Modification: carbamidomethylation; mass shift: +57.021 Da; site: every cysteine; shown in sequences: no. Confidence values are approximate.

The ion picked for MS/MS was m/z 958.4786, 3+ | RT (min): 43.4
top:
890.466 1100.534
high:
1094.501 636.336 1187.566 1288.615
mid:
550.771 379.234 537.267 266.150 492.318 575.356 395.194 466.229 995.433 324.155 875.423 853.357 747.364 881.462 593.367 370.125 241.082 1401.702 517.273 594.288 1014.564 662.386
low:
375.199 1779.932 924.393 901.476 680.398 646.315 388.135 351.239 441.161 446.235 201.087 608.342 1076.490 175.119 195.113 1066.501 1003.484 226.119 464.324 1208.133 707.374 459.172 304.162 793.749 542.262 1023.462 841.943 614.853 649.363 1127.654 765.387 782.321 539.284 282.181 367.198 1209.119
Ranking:
1) EEEAPPEAAAVPPALLTSPQQTEAAAER (near certain, 99%)
Modifications: none; Mass error: +1.7 ppm; Explained intensity: 85%; Measured neutral mass: 2872.414 Da; Residues whose order the peaks leave open: P5-E7, A14-L15, L16-T17
Matched peaks: y1 at 175.119, y2 at 304.162, y3 at 375.199, y4 at 446.235, y5 at 517.273, y6 at 646.315, y7 at 747.364, y8 at 875.423, y9 at 1003.484, y10 at 1100.534, y10 2+ at 550.771, y11 at 1187.566, y11 2+ at 594.288, y13 at 1401.702, y16 2+ at 841.943, y17 at 1779.932, y17 2+ at 890.466, y24 2+ at 1208.133, b3 at 388.135, b4 at 459.172, b7 at 782.321, b8 at 853.357, b9 at 924.393, b10 at 995.433, b11 at 1094.501, b13 at 1288.615, y10-NH3 2+ at 542.262, y17-H2O 2+ at 881.462, b2-H2O at 241.082, b3-H2O at 370.125, b4-H2O at 441.161, b11-H2O at 1076.490, a11 at 1066.501, internal-PP at 195.113, internal-EA at 201.087, internal-PQ at 226.119, internal-APP at 266.150, internal-PAL at 282.181, internal-PPE at 324.155, internal-PPAL at 379.234, internal-EAPP at 395.194, internal-PPEAA at 466.229, internal-PPALL at 492.318, internal-PPEAAA at 537.267, internal-PEAAAV at 539.284, internal-PPALLT at 593.367

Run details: Species sampled: Homo sapiens. The digest was prepared with trypsin. Fragmentation by HCD.